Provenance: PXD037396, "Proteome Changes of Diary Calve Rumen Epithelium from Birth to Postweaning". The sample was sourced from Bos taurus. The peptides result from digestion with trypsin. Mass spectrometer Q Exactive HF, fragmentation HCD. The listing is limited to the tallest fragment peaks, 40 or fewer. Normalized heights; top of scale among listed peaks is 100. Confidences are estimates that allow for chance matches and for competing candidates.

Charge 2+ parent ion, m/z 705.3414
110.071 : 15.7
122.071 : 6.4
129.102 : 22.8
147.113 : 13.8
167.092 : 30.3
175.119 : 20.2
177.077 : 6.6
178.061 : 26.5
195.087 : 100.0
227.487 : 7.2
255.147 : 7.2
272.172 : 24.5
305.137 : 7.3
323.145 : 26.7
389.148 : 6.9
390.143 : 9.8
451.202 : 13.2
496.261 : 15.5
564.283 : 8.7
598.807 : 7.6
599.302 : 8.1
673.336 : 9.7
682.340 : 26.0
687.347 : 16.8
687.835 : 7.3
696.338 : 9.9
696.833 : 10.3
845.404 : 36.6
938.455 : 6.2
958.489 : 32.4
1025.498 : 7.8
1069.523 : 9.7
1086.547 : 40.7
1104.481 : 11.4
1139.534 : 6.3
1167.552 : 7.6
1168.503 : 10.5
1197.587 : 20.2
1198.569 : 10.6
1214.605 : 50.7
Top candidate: KLGEM[Oxidation]WSEQSAK, 60%
Measured neutral mass: 1408.668 Da
Ions assigned: 147.113: y1 +K, 1168.503: y10, 129.102: y1-H2O, 673.336: prec-CH4SO 2+, 696.338: prec-H2O 2+, 696.833: prec-NH3 2+